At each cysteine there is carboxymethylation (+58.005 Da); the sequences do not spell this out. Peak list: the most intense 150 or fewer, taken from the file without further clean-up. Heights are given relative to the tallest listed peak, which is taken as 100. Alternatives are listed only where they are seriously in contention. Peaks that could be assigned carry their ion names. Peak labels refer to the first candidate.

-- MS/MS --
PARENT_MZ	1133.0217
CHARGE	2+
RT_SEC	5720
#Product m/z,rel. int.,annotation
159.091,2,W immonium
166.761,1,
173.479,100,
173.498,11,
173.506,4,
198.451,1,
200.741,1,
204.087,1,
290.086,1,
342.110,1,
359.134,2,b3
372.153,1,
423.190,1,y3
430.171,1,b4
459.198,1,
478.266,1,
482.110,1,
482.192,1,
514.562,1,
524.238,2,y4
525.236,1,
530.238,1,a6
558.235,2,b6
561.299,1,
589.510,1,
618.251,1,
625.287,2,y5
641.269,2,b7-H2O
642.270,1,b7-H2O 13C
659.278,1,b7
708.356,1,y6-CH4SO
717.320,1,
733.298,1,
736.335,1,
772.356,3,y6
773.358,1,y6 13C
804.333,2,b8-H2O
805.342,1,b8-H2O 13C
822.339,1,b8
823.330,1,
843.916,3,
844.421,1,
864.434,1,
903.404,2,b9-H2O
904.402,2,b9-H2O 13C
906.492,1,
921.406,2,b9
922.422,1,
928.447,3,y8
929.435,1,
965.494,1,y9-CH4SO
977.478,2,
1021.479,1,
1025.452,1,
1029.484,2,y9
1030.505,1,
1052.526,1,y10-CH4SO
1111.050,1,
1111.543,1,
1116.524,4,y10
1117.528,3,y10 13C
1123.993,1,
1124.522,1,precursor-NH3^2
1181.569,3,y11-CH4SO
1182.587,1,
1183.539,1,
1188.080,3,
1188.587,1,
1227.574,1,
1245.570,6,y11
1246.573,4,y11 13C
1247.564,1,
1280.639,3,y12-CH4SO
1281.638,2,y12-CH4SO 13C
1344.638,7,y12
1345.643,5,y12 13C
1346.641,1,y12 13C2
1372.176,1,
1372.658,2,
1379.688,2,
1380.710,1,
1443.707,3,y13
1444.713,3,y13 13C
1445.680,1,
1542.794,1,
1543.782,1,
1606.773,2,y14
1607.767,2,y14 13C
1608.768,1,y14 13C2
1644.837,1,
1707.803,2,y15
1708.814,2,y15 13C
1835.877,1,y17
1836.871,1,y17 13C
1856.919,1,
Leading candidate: WGDAGATYVVESTGVFTTM[+15.9949]EK
Certainty: 99%
Modified residues: oxidation on M19; Chemical formula: C100H149N23O35S; Intensity explained: 37%; Residues whose order the peaks leave open: W1-D3, G5-A6, G14-V15, M19-K21

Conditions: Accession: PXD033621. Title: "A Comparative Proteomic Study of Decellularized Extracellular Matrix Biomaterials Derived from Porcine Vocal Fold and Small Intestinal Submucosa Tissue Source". The analysed material came from Sus scrofa. The sample: material: vocal fold; treatment: decellularized. The enzyme used for digestion was trypsin. The mass spectrometer used for acquisition was Orbitrap Fusion.